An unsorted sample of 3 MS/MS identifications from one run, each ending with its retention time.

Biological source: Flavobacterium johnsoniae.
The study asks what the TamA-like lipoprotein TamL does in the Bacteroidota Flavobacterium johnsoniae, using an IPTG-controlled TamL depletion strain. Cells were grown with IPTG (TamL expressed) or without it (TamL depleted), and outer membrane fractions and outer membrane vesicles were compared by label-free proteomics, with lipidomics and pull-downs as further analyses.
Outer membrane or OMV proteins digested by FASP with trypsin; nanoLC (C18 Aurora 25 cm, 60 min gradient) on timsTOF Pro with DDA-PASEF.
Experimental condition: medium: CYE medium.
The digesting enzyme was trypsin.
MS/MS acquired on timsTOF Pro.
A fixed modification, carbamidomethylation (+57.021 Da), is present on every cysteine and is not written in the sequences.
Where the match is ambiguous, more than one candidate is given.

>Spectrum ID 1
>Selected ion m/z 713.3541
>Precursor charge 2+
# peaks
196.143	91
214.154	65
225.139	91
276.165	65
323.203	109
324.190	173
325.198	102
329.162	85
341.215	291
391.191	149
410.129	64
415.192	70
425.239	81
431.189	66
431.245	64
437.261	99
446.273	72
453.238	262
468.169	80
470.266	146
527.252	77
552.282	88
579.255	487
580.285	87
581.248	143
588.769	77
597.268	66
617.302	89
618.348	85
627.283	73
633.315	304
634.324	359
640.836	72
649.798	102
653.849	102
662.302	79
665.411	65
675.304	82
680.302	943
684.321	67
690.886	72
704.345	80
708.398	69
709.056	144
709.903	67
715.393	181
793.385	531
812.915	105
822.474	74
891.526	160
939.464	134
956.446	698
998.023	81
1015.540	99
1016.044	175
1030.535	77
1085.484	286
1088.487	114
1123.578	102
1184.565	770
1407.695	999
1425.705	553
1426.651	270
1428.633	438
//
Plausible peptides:
#1 QLVEYITGMDTR - 99%
Peaks accounted for:
214.154 a2
276.165 y2
323.203 b3-H2O
324.190 b3-NH3
341.215 b3
391.191 y3
453.238 b4-NH3
470.266 b4
579.255 y5
633.315 b5
662.302 y6-H2O
680.302 y6
704.345 p-H2O(2+)
793.385 y7
956.446 y8
1085.484 y9
1184.565 y10
1425.705 p
tR = 62.2 min

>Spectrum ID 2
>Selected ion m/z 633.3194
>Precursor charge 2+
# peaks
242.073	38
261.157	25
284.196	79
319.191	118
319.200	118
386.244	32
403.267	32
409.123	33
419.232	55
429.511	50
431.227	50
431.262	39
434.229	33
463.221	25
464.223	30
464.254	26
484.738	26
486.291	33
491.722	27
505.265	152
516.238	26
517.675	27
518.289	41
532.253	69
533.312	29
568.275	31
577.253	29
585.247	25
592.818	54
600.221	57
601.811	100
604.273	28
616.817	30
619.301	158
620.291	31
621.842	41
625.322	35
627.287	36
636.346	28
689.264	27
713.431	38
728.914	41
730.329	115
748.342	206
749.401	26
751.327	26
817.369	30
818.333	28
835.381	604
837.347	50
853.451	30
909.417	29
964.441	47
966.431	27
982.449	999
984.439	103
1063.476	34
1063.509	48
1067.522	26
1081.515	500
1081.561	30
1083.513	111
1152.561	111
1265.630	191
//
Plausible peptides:
#1 IAVFSENADTAK - 99%
Peaks accounted for:
284.196 b3
319.200 y3
403.267 a4
431.262 b4
434.229 y4
463.221 internal-VFSE
491.722 y9(2+)
505.265 y5
518.289 b5
532.253 y10-H2O(2+)
568.275 y11-NH3(2+)
619.301 y6
730.329 y7-H2O
748.342 y7
817.369 y8-H2O
835.381 y8
964.441 y9-H2O
982.449 y9
1063.509 y10-H2O
1081.515 y10
1152.561 y11
1265.630 p
tR = 37.2 min

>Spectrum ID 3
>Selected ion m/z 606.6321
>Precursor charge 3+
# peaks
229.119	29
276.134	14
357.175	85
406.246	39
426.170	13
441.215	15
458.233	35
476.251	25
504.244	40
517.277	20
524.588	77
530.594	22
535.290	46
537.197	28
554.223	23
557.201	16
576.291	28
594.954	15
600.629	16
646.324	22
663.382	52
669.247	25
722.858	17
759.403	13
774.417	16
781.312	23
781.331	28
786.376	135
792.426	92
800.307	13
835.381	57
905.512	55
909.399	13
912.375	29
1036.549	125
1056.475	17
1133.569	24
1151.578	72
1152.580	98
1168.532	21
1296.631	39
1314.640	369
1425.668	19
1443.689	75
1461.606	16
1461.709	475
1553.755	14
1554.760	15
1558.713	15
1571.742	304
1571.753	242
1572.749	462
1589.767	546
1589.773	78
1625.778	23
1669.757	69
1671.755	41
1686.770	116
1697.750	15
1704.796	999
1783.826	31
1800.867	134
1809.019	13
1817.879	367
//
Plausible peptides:
#1 IDQFYDMIEKEMKK - 99%
Peaks accounted for:
229.119 b2
276.134 internal-QF
357.175 b3
406.246 y3
476.251 a4
504.244 b4
517.277 y4-H2O
530.594 y12(3+)
535.290 y4
554.223 internal-DQFY
557.201 internal-FYDM
576.291 y9(2+)
600.629 p-H2O(3+)
663.382 y5
774.417 y6-H2O
786.376 y12-H2O(2+)
792.426 y6
905.512 y7
1036.549 y8
1133.569 y9-H2O
1151.578 y9
1152.580 y9 isotope
1296.631 y10-H2O
1314.640 y10
1443.689 y11-H2O
1461.709 y11
1571.753 y12-H2O
1572.749 y12-NH3
1589.773 y12
1671.755 b13
1686.770 y13-H2O
1704.796 y13
1817.879 p
tR = 67.0 min